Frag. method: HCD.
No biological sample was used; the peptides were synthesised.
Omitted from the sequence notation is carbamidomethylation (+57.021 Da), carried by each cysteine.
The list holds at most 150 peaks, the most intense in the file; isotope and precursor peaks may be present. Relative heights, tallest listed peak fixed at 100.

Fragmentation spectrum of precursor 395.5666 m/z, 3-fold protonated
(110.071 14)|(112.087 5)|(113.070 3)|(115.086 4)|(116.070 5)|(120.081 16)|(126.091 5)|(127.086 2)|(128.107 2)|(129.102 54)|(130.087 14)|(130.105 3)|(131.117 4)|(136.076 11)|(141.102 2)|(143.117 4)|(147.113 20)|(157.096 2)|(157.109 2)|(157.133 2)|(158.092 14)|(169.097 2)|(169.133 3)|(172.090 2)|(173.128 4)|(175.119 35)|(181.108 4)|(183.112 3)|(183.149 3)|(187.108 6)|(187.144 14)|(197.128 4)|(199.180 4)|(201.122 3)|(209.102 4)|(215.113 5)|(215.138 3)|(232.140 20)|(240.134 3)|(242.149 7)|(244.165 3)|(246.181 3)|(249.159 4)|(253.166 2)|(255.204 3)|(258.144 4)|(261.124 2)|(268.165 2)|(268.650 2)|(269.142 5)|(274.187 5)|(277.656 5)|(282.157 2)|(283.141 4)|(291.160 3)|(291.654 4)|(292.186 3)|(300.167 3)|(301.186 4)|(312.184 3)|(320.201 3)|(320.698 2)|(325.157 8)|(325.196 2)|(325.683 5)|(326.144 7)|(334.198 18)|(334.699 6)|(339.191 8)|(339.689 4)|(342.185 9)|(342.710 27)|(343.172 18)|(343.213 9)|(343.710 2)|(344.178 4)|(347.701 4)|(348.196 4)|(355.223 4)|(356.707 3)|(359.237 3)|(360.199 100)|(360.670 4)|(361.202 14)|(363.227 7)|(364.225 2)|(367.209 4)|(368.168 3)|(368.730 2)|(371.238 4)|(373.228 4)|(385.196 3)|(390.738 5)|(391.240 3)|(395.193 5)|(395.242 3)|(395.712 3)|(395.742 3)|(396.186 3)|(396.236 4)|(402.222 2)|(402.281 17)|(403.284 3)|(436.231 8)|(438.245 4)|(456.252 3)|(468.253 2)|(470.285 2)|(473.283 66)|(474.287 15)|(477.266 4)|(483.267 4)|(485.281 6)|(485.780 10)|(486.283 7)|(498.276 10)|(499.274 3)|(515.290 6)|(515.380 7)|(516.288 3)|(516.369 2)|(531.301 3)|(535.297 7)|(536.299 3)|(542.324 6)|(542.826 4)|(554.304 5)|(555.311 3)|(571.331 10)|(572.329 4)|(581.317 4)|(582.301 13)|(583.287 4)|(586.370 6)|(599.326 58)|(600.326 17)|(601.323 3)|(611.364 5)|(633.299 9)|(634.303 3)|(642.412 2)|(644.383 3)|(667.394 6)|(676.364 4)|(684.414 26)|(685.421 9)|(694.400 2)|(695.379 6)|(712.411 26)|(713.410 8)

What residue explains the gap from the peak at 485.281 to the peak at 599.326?
Observed difference: 114.045. Matching residue: asparagine (N). Residue mass: 114.043.

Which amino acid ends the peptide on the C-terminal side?
The residue is arginine (R).

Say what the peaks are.
y1 (175.12); y2 (232.14); y3 (360.20); y4 (473.28); y5 (586.37); y8++ (485.78); y9++ (542.32); b2 (215.14); b3 (371.24); b4 (485.28); b5 (599.33); b5++ (300.17); b6 (712.41); b6++ (356.71); y1-H2O (157.11); y1-NH3 (158.09); y2-NH3 (215.11); y3-H2O (342.19); y3-NH3 (343.17); y3-NH3++ (172.09); y4-NH3 (456.25); y8-NH3++ (477.27); b2-H2O (197.13); b4-NH3 (468.25); b5-H2O (581.32); b5-NH3 (582.30); b5-H2O++ (291.16); b5-NH3++ (291.65); b6-H2O (694.40); b6-NH3 (695.38); b6-H2O++ (347.70); b6-NH3++ (348.20); a2 (187.14); a5 (571.33); a6 (684.41); internal LQ (242.15); internal RNN (385.20); internal LRNN (498.28); Imm-R-NH3 (112.09); y3-NH3 iso1 (344.18); y3 iso1 (361.20); y4 iso1 (474.29); y8++ iso1 (486.28); y9++ iso1 (542.83); a5 iso1 (572.33); b5 iso1 (600.33); a6 iso1 (685.42); b6 iso1 (713.41)

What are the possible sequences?
TLRNNLLQGR (prob. 0.99)

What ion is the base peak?
The ion at m/z 360.199 is y3, corresponding to the last 3 residues (QGR), charge 1+.

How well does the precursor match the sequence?
Taking 395.5668 as the calculated m/z, the error equals -0.5 ppm.

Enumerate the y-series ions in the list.
y1, y2, y3, y4, y5, y8 and y9.

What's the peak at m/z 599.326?
At m/z 599.326 the ion is b5, which denotes the first 5 residues (TLRNN), charge 1+.